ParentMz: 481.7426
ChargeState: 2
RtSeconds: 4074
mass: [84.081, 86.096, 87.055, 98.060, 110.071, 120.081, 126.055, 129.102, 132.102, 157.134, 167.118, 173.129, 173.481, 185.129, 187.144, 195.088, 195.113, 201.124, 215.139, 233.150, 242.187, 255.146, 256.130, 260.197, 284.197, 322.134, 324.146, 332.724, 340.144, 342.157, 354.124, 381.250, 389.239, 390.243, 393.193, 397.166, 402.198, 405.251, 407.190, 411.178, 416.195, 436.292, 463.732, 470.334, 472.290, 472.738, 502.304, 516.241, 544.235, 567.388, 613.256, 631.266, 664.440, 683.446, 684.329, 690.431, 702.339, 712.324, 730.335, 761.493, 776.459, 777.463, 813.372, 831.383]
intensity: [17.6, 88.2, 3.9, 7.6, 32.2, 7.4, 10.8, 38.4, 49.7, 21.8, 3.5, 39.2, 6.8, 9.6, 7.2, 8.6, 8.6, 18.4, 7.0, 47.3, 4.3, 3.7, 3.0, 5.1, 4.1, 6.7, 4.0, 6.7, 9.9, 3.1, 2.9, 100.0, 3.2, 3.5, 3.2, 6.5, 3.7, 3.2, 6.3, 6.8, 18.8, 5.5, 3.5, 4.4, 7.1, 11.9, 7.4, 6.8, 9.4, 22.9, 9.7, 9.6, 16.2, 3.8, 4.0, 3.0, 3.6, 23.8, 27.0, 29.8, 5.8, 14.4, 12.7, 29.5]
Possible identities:
- AMHGFSVTL	99%
Modified residues: none
Formula: C43H67N11O12S
Monoisotopic mass: 961.4691 Da
Observed mass: 961.471 Da
Peaks accounted for: 86.096 (immonium L/I), 132.102 (y1), 233.150 (y2), 173.129 (internal VT-CO), 110.071 (immonium H), 831.383 (b8), 730.335 (b7), 712.324 (b7-H2O), 416.195 (b8^2), 201.124 (internal VT), 813.372 (b8-H2O), 472.738 (prec-H2O^2), 340.144 (b3), 613.256 (b6-H2O), 631.266 (b6), 544.235 (b5), 195.088 (internal HG), 120.081 (immonium F), 215.139 (y2-H2O), 516.241 (a5), 322.134 (b3-H2O), 397.166 (b4), 407.190 (b8-H2O^2), 702.339 (a7), 342.157 (internal HGF)

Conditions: This one is from Homo sapiens. There was no protease digestion in this experiment. The measurements used Orbitrap Fusion as the mass spectrometer and HCD for fragmentation.